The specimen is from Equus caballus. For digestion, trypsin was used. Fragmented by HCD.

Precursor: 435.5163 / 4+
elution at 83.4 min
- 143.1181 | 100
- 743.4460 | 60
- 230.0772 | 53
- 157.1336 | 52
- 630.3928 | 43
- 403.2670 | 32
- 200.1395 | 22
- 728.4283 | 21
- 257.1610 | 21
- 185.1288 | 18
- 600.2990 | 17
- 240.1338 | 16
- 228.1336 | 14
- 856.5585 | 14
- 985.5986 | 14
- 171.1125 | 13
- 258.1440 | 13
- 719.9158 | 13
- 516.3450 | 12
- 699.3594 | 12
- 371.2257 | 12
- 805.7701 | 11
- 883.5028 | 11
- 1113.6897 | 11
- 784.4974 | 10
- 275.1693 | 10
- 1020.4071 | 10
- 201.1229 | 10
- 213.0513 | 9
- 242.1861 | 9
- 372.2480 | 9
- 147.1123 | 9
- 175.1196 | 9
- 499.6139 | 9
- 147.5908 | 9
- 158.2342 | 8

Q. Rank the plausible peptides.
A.
1) LAVDNIKELLNIKQK (near certain)

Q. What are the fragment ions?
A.
147.1123: y1
157.1336: a2
185.1288: b2
257.1610: y2-H2O
258.1440: y2-NH3
275.1693: y2
371.2257: int(IKE)
372.2480: y6++
403.2670: y3
516.3450: y4
630.3928: y5
719.9158: y12-NH3++
728.4283: y12++
856.5585: y7
883.5028: b8
985.5986: y8
1113.6897: y9

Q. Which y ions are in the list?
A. y1, y2, y3, y4, y5, y6, y7, y8, y9 and y12.